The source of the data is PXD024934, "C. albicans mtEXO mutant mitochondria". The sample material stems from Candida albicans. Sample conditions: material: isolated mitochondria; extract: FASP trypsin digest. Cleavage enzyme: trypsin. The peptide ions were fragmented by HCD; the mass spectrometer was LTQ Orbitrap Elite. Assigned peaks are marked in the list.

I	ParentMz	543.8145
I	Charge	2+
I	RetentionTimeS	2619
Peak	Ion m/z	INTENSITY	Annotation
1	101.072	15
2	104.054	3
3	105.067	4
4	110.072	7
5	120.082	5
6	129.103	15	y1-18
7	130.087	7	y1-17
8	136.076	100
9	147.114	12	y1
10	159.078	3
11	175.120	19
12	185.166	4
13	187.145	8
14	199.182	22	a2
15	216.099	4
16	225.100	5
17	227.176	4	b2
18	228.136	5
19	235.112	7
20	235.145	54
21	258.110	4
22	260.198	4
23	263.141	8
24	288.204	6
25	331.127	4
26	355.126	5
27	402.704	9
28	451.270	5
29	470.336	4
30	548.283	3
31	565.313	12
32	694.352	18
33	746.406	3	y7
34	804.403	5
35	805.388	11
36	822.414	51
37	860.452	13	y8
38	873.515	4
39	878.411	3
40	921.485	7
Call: IINNATELAK
Reliability: probable
Mods: none
Elemental formula: C47H83N13O16
Theoretical neutral mass: 1085.6081 Da
Intensity explained: 16%
Bonds covered: 3 of 9
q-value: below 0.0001
From protein: Chaperone ATPase (HSP104, A0A1D8PTP9)
Position in protein: 11-20
Taxon: Candida albicans
Order not fixed by the main ion series: N4-A9